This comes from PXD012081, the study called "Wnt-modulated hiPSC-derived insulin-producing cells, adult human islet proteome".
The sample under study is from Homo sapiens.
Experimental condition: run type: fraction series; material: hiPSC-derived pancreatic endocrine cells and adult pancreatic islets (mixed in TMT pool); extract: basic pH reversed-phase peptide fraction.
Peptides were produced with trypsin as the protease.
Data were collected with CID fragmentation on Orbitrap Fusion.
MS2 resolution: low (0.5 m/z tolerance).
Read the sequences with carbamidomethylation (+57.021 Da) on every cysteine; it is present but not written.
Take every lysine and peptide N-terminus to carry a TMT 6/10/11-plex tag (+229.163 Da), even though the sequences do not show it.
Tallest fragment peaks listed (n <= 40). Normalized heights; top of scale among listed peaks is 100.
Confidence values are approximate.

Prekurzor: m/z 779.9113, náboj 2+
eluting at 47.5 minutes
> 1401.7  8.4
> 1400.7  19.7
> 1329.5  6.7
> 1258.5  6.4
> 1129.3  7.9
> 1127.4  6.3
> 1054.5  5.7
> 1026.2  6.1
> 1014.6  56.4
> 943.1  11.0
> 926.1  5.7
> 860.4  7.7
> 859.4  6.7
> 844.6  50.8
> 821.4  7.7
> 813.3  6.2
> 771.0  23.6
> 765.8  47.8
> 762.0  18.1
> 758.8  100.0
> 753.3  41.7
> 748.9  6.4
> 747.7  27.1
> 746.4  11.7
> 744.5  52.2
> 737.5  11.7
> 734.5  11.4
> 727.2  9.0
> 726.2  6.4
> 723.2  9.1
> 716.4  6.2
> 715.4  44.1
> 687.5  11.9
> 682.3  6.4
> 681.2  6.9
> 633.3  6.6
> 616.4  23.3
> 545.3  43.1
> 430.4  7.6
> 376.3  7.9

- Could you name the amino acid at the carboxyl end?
  R, arginine.

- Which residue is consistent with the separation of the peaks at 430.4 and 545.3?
  The two peaks differ by 114.9; this matches aspartate (D), residue mass 115.0.

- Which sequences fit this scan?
  AEDAVPTLTPCR
Reliability: near certain, 99%
Other contenders: -

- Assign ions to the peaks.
  y9 = 1014.6; y7 = 844.6; b5 = 715.4; b3 = 545.3; y6 = 747.7; p-H2O^2+ = 771.0; b4 = 616.4; a5 = 687.5; b2 = 430.4; y11 = 1258.5; b5 M+1 = 716.4

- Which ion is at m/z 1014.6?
  It is y9 at m/z 1014.6: the last 9 residues (AVPTLTPCR), charge 1+.